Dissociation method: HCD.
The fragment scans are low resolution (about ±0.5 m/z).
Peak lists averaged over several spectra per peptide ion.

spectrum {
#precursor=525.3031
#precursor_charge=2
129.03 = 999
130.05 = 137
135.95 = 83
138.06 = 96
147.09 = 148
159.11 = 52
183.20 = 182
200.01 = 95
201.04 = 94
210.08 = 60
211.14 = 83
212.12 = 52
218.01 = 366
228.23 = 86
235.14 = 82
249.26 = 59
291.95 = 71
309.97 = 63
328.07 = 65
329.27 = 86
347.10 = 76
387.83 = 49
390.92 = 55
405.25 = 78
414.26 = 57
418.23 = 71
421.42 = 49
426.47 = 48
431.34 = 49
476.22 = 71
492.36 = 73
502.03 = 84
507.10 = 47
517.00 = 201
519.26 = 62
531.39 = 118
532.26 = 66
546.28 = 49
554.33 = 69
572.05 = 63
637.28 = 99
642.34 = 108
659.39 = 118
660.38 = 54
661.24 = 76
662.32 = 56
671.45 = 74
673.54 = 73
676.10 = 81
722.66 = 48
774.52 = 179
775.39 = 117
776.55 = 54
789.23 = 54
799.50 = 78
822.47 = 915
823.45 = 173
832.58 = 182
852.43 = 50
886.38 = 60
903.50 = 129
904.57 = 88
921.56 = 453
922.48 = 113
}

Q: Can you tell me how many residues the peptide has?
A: A total of 9 residues.

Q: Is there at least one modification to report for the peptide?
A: Negative.

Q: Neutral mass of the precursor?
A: In daltons, 1048.592, from (m/z − 1.00728) × 2.

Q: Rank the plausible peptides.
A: KVYQLAEAK
Chance of being right: 0.99
Other candidates: none

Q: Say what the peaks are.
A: y1-H2O+ = 129.03; y1+ = 147.09; b2-NH3+ = 211.14; y2+ = 218.01; b2+ = 228.23; y3-H2O+ = 329.27; y3+ = 347.10; y4+ = 418.23; b4+ = 519.26; y5+ = 531.39; y6-NH3+ = 642.34; y6+ = 659.39; y6+ iso1 = 660.38; y7+ = 822.47; y7+ iso1 = 823.45; b7+ = 832.58; b8+ = 903.50; b8+ iso1 = 904.57; y8+ = 921.56; y8+ iso1 = 922.48

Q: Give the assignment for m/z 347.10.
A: You are looking at y3+ at m/z 347.10, which corresponds to the last 3 residues (EAK), charge 1+.

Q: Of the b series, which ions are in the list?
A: b2, b4, b7 and b8.

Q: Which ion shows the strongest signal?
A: What appears at m/z 129.03 is y1-H2O+, namely the last residue (K), charge 1+ after loss of water.